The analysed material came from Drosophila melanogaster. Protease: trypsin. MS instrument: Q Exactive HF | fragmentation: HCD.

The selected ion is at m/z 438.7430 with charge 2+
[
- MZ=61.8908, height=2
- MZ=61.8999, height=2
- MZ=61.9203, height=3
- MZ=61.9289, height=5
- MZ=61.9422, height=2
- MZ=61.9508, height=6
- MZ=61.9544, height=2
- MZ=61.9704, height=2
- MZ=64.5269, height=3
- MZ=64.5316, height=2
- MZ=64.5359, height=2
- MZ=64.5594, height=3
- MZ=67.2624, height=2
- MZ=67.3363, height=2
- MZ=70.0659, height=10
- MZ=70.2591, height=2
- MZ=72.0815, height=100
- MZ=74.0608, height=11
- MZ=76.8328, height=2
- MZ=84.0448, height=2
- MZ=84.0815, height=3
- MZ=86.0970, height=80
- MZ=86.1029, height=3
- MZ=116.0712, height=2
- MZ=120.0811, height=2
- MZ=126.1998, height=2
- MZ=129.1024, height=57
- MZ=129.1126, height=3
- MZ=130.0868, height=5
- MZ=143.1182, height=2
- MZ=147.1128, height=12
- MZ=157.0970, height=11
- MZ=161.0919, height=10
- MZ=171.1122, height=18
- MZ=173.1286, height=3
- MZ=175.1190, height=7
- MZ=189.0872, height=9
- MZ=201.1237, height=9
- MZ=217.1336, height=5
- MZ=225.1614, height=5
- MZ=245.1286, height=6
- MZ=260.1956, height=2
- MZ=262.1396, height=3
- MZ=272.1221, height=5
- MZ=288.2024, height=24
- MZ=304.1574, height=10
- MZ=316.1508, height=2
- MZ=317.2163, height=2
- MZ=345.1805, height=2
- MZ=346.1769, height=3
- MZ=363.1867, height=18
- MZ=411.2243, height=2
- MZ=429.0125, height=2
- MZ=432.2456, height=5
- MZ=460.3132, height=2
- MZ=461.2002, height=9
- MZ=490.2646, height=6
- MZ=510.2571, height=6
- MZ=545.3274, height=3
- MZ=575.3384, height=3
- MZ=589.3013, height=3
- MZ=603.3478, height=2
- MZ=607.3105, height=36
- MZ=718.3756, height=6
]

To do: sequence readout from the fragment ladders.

Neutral mass 875.471 Da (precursor m/z 438.7430, 2+).

y-ion ladder, read starting at the C-terminus, from H2O plus a proton (19.018):
y1 147.1128: +128.0950 = K
y2 262.1396: +115.0268 = D
y3 363.1867: +101.0471 = T
y4 510.2571: +147.0704 = F
y5 607.3105: +97.0534 = P
Gap from the last y ion to MH+: 269.17 = tentatively L/I + R, order unknown

Result: [269.17]PFTDK, incomplete where a mass is shown.

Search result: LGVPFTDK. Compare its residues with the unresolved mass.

LGV weighs 269.174, for the gap of 269.17.
Whole peptide: calculated 875.475 Da, measured 875.471.

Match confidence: probable
Fragment assignments: 72.08 [imm. V]; 86.10 [imm. L/I]; 129.10 [y1-H2O]; 607.31 [y5]; 363.19 [y3]; 171.11 [b2]; 147.11 [y1]; 74.06 [imm. T]; 70.07 [imm. P]; 304.16 [y5++]; 461.20 [PFTD internal]; 245.13 [PF internal]; 510.26 [y4]; 217.13 [PF-CO internal]; 130.09 [y1-NH3]; 346.18 [PFT internal]; 84.08 [imm. K-NH3]; 589.30 [y5-H2O]; 262.14 [y2]; 143.12 [a2]; 120.08 [imm. F]; 345.18 [y3-H2O]
Apparently also in the isolation window: GVDLSDLR (2+), giving 157.10 [b2]; 175.12 [y1]; 272.12 [b3]; 288.20 [y2]; 490.26 [y4]; 603.35 [y5]; 718.38 [y6]